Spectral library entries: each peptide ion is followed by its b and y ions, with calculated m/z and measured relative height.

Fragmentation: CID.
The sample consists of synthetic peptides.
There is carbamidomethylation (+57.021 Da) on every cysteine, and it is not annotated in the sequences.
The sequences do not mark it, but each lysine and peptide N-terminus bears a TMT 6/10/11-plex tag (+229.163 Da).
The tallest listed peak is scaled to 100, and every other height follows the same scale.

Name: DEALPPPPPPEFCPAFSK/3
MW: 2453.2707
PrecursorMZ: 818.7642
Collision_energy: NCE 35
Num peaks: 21
376.276 2 y1
389.737 1 y5^2
463.308 3 y2
474.240 1 b2
545.277 3 b3
610.376 2 y3
658.361 50 b4
704.860 4 y10^2
753.387 9 y11^2
755.414 3 b5
778.466 8 y5
801.913 10 y12^2
850.439 6 y13^2
852.466 2 b6
898.966 100 y14^2
938.497 3 y6
949.519 3 b7
991.026 1 y16^2
1046.572 2 b8
1311.661 1 y9
1408.713 2 y10

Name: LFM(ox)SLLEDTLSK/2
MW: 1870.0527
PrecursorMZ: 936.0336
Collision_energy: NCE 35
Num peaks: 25
343.254 24 b1
376.276 18 y1
463.308 27 y2
490.323 20 b2
574.342 4 y8^2
576.392 15 y3
637.358 9 b3
677.440 100 y4
691.376 2 y10^2
724.390 8 b4
764.910 2 y11^2
792.466 36 y5
837.474 17 b5
921.509 22 y6
950.558 15 b6
1034.593 35 y7
1079.601 22 b7
1147.677 14 y8
1194.628 56 b8
1234.709 21 y9
1295.675 6 b9
1381.745 9 y10
1408.760 7 b10
1495.792 9 b11
1528.813 18 y11

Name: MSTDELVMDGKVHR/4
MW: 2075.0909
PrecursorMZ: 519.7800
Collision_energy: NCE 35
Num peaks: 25
175.119 2 y1
275.847 5 y5^3
312.178 1 y2
357.869 8 y7^3
384.756 1 y4^2
390.892 14 y8^3
411.246 1 y3
413.266 14 y5^2
428.587 7 y9^3
448.243 2 b2
470.780 33 y6^2
471.601 7 y10^3
509.943 2 y11^3
536.300 100 y7^2
549.290 3 b3
585.834 78 y8^2
634.667 6 b13^3
642.376 17 y9^2
664.317 7 b4
706.898 5 y10^2
764.411 1 y11^2
793.360 31 b5
882.967 2 b12^2
906.444 19 b6
1005.512 3 b7

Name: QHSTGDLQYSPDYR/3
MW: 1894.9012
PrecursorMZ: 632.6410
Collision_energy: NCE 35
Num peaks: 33
248.147 8 b2^2
275.635 1 y4^2
291.664 3 b3^2
338.182 45 y2
342.187 3 b4^2
358.229 3 b1
400.682 1 y6^2
428.212 30 b6^2
453.209 3 y3
464.712 3 y7^2
484.754 30 b7^2
495.288 11 b2
521.254 3 y8^2
548.783 100 b8^2
550.262 31 y4
578.767 4 y9^2
582.320 9 b3
607.278 4 y10^2
637.294 4 y5
657.802 1 y11^2
673.831 20 b10^2
683.367 4 b4
701.318 4 y12^2
740.389 3 b5
769.847 3 y13^2
779.870 68 b12^2
800.357 46 y6
855.416 9 b6
861.402 14 b13^2
928.416 14 y7
968.500 8 b7
1041.500 4 y8
1096.558 3 b8

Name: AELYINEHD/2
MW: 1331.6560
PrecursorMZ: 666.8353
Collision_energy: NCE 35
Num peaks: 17
271.104 25 y2
301.207 3 b1
400.146 5 y3
430.250 12 b2
452.214 3 y7^2
514.189 17 y4
516.735 2 y8^2
543.334 15 b3
600.317 86 b8^2
627.273 10 y5
706.397 35 b4
790.337 3 y6
819.481 43 b5
903.421 6 y7
933.524 34 b6
1032.463 2 y8
1062.567 100 b7

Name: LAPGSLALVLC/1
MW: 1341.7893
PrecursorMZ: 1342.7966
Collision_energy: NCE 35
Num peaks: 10
414.291 5 b2
568.366 2 b4
655.398 6 b5
768.482 15 b6
839.519 30 b7
929.512 21 y9
952.603 52 b8
1000.550 5 y10
1051.671 100 b9
1164.755 67 b10

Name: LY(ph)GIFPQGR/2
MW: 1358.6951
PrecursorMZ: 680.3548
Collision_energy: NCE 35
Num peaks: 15
232.140 4 y2
343.254 9 b1
360.199 2 y3
457.252 73 y4
586.284 6 b2
604.320 25 y5
643.305 7 b3
717.404 4 y6
756.389 34 b4
774.426 10 y7
903.458 100 b5
1000.511 2 b6
1017.455 16 y8
1128.569 9 b7
1185.591 9 b8

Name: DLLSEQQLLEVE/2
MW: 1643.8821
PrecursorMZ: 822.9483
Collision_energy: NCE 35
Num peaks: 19
247.129 8 y2
345.197 8 b1
376.171 12 y3
458.281 8 b2
489.255 8 y4
571.365 48 b3
602.340 4 y5
658.397 100 b4
730.398 8 y6
787.440 12 b5
858.457 8 y7
915.498 12 b6
987.499 8 y8
1043.557 20 b7
1074.531 8 y9
1156.641 32 b8
1187.615 4 y10
1269.725 40 b9
1398.768 36 b10

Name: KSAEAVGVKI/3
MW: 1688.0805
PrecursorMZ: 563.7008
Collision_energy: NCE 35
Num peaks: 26
294.218 6 b1^2
323.228 6 y4^2
337.734 8 b2^2
373.252 18 b3^2
437.774 100 b4^2
472.803 7 y7^2
473.292 76 b5^2
489.360 35 y2
522.826 66 b6^2
551.337 38 b7^2
551.837 21 y9^2
587.428 10 b1
588.428 13 y3
600.871 19 b8^2
645.450 73 y4
744.518 21 y5
745.497 10 b3
815.555 21 y6
874.540 4 b4
944.598 8 y7
945.577 10 b5
1015.635 2 y8
1044.645 4 b6
1101.667 3 b7
1102.667 4 y9
1200.735 3 b8

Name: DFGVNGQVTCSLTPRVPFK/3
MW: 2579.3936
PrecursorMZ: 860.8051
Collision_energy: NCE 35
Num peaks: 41
345.197 42 b1
360.236 8 y4^2
376.276 50 y1
486.813 25 y6^2
492.266 17 b2
523.344 21 y2
537.337 17 y7^2
549.287 25 b3
593.879 8 y8^2
620.397 67 y3
637.395 17 y9^2
648.355 38 b4
717.410 21 y10^2
719.465 29 y4
762.398 33 b5
767.934 29 y11^2
817.469 100 y12^2
819.420 79 b6
875.566 8 y5
881.498 12 y13^2
910.009 46 y14^2
931.475 33 b15^2
947.478 38 b7
967.030 71 y15^2
972.619 46 y6
981.009 21 b16^2
1016.564 21 y16^2
1029.536 17 b17^2
1045.075 54 y17^2
1046.547 54 b8
1073.667 21 y7
1103.070 21 b18^2
1118.609 96 y18^2
1147.594 29 b9
1186.751 8 y8
1273.783 4 y9
1394.657 4 b11
1433.814 8 y10
1507.741 4 b12
1534.861 8 y11
1608.789 8 b13